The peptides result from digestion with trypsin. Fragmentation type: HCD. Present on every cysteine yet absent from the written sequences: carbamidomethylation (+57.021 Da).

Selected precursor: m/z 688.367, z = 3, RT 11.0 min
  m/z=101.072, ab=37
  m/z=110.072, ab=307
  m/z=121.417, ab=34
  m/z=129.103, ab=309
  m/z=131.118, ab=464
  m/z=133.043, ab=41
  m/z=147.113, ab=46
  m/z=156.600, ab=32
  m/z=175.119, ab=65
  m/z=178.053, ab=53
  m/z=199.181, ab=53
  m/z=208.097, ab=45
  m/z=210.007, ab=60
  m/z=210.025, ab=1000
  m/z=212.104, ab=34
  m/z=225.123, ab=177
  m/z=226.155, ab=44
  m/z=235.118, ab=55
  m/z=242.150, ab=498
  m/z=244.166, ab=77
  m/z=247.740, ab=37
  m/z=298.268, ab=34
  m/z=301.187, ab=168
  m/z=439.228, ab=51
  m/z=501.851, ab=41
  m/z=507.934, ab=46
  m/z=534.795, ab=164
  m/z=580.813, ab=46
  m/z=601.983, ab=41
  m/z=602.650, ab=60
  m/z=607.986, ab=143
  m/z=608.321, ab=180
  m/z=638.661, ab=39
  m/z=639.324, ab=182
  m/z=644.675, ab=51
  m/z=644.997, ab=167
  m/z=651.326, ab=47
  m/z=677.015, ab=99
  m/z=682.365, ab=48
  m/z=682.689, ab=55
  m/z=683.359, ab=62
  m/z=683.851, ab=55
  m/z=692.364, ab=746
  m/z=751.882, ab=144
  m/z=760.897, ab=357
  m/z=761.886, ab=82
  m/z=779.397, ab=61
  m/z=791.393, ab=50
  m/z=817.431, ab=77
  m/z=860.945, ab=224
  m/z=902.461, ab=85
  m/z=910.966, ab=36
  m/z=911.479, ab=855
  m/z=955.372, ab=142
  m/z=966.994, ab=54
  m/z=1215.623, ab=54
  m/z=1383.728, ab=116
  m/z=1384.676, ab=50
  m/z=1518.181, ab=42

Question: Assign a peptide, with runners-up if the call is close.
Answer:
1. LQTSLHPAHQDRLQHGPK [confident]

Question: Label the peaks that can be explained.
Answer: 101.072: imm(Q), 110.072: imm(H), 129.103: y1-H2O, 147.113: y1, 225.123: b2-NH3, 226.155: y2-H2O, 235.118: internal HP, 242.150: b2, 244.166: y2, 301.187: y3, 439.228: internal TSLH, 607.986: y16+++, 608.321: y10++, 682.365: parent-H2O+++, 682.689: parent-NH3+++, 683.359: y12-H2O++, 683.851: b12-H2O++, 692.364: y12++, 751.882: y13-H2O++, 760.897: y13++, 817.431: y14++, 860.945: y15++, 911.479: y16++, 966.994: y17-NH3++, 1215.623: y10, 1383.728: y12